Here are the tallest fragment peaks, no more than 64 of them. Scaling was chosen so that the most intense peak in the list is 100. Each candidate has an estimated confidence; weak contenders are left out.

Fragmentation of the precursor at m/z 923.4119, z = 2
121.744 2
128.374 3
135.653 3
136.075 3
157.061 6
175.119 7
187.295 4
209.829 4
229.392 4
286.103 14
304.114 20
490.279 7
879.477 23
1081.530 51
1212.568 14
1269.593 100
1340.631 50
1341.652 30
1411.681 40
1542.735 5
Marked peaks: {"y(1) +R": 175.119, "y(4) +MLA": 490.279, "y(7) +FEI": 879.477, "y(9) +SD": 1081.530, "y(10) +M": 1212.568, "y(11) +G": 1269.593, "y(12) +A": 1340.631, "y(13) +A": 1411.681, "b(3) +SSE": 304.114, "b(2)-H2O": 157.061, "b(3)-H2O": 286.103}
Suggested sequence: SSEMAAGMSDFEIMLAR
Confidence: 0.99
Competing matches: nothing close
Mods: none | Molecular formula: C76H124N20O27S3 | Monoisotopic mass: 1844.8107 Da | Intensity explained: 85% | Bond coverage: 9 of 16 | Protein: Protein IWS1 homolog isoform X1 (LOC113506777, A0A7E5WYS7) | Organism: Trichoplusia ni | Neutral mass: 1844.809 Da

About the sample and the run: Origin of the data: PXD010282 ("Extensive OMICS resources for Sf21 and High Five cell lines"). The study's record names Spodoptera frugiperda and Trichoplusia ni. Experimental condition: strain: High Five; material: cells; extract: tryptic peptides, high pH reversed-phase prefractionated; method: MaxQuant Andromeda peak list, HCD FTMS. Enzymatic digestion was performed using trypsin. The peak lists were processed by MaxQuant, which moves fragments of known charge to their 1+ m/z.